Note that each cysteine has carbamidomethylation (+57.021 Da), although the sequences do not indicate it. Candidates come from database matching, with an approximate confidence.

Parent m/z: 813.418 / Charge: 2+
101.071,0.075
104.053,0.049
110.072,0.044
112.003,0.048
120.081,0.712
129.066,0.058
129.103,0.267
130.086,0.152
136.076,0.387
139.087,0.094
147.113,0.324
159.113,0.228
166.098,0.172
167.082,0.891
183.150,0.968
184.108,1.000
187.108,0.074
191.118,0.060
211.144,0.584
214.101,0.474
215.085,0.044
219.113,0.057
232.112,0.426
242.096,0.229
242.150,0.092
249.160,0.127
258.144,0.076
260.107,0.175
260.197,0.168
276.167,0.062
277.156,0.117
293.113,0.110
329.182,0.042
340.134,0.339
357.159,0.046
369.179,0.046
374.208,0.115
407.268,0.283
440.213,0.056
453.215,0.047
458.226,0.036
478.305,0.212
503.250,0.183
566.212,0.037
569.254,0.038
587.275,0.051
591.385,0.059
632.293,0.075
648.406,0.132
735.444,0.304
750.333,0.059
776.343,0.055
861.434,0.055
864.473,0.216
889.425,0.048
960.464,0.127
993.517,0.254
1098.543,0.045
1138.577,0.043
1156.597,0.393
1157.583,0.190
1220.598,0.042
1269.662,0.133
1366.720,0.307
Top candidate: QMPLYEESGLAFLK
Conf.: 99%
Chemical formula: C75H116N16O22S
Intensity explained: 67%
Order not fixed by the main ion series: Q1-M2
Annotated peaks:
y1: 147.113
y2: 260.197
y3: 407.268
y4: 478.305
y5: 591.385
y6: 648.406
y7: 735.444
y8: 864.473
y9: 993.517
y10: 1156.597
y11: 1269.662
y12: 1366.720
b2: 260.107
b3: 357.159
y1-H2O: 129.103
y1-NH3: 130.086
y10-H2O: 1138.577
b2-H2O: 242.096
b3-NH3: 340.134
b4-NH3: 453.215
a1: 101.071
a2: 232.112
int(PL-CO): 183.150
int(AF-CO): 191.118
int(PL): 211.144
int(AF): 219.113
int(GLA): 242.150
int(LY-CO): 249.160
int(SGL): 258.144
int(LY): 277.156
int(YE): 293.113
int(SGLA): 329.182
int(PLY): 374.208
int(PLYE): 503.250
int(PLYEE): 632.293
immonium M: 104.053
immonium F: 120.081
immonium Y: 136.076

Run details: Sample conditions: organism: Treponema pedis; material: cell pellet. The digestion used trypsin. Measurements were performed with Q Exactive as the instrument.